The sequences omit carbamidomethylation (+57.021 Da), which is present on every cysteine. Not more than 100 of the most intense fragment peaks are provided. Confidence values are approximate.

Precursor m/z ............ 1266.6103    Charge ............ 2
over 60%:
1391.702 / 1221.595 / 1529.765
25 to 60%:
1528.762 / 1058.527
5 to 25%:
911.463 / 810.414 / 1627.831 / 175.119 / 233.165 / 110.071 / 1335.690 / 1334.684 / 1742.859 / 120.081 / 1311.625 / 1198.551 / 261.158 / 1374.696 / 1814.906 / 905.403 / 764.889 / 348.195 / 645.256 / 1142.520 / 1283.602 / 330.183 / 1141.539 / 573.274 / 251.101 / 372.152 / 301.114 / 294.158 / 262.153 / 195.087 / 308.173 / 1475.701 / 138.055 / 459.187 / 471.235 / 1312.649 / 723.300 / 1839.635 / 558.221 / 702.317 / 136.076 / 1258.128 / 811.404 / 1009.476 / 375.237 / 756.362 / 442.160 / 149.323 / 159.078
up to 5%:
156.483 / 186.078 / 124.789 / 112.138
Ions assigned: y1 = 175.119, y2 = 262.153, y3 = 375.237, y7 = 810.414, y8 = 911.463, y9 = 1058.527, y10 = 1221.595, y11 = 1334.684, y12 = 1391.702, y13 = 1528.762, y13^2 = 764.889, y14 = 1627.831, y15 = 1742.859, b2 = 261.158, b3 = 348.195, b9 = 905.403, b11 = 1141.539, b12 = 1198.551, b13 = 1311.625, y12-NH3 = 1374.696, y13-NH3^2 = 756.362, b3-H2O = 330.183, b6-NH3 = 573.274, b7-NH3 = 702.317, a2 = 233.165, internal-SA = 159.078, internal-HG = 195.087, internal-VHG = 294.158, internal-GNE = 301.114, internal-HGI = 308.173, internal-AGNE = 372.152, internal-HGIY = 471.235, immonium H = 110.071, immonium F = 120.081, immonium Y = 136.076, y11+i = 1335.690, y13+i = 1529.765
Possible peptides: {"LFSAGNEADVHGIYFTGNTYLSR": "99%"}
Elemental formula: C114H166N30O36
Calculated mass: 2531.2081 Da
Precursor error: -0.8 ppm
Bonds covered: 14 of 22
Protein: Ceruloplasmin (LOC113918504, A0A6J2CL08)
Residues: 646-668
Organism: Zalophus californianus
Precursor neutral mass: 2531.206 Da
Residues the ladder does not order: L1-F2, A4-A8, G17-Y20

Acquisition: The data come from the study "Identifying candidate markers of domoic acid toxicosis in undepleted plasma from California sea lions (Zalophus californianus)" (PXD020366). The analysed material came from Zalophus californianus. Conditions of this sample: material: plasma, undepleted. The digestion used trypsin. The data come from Orbitrap Fusion Lumos.